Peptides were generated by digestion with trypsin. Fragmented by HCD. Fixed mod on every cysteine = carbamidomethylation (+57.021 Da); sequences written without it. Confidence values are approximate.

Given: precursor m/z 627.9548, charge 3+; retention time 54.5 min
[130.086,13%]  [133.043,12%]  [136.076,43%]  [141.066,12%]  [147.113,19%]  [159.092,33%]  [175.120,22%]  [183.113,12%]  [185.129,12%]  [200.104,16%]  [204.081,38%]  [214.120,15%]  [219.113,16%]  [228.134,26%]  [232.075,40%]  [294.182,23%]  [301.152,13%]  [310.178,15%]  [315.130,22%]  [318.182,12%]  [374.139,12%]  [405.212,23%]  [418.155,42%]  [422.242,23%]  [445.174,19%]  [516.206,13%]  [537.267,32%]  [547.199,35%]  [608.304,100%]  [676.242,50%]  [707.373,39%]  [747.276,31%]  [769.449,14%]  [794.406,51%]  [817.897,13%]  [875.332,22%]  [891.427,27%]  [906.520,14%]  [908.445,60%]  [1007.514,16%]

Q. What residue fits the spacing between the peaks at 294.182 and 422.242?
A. Taking the difference yields 128.060, in agreement with glutamine (Q), residue mass 128.059.

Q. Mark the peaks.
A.
147.113	y1 +K
294.182	y2 +F
422.242	y3 +Q
537.267	y4 +D
608.304	y5 +A
707.373	y6 +V
794.406	y7 +S
908.445	y8 +N
1007.514	y9 +V
232.075	b2 +CA
418.155	b3 +W
547.199	b4 +E
676.242	b5 +E
747.276	b6 +A
875.332	b7 +Q
130.086	y1-NH3
405.212	y3-NH3
891.427	y8-NH3
133.043	a1
204.081	a2
200.104	int(AQ)
214.120	int(VN)
228.134	int(QV)
301.152	int(VNS)
315.130	int(ADQ)
445.174	int(WEE)
516.206	int(AWEE)
159.092	W immonium

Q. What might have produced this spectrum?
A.
#1 CAWEEAQVNSVADQFK | 0.99

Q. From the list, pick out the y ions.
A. y1, y2, y3, y4, y5, y6, y7, y8 and y9.

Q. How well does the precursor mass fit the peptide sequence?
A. By calculation the m/z is 627.9527, which means an error of +3.3 ppm.

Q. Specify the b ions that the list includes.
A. b2, b3, b4, b5, b6 and b7.

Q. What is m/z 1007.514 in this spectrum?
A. You are looking at y9 at m/z 1007.514, which corresponds to the last 9 residues (VNSVADQFK), charge 1+.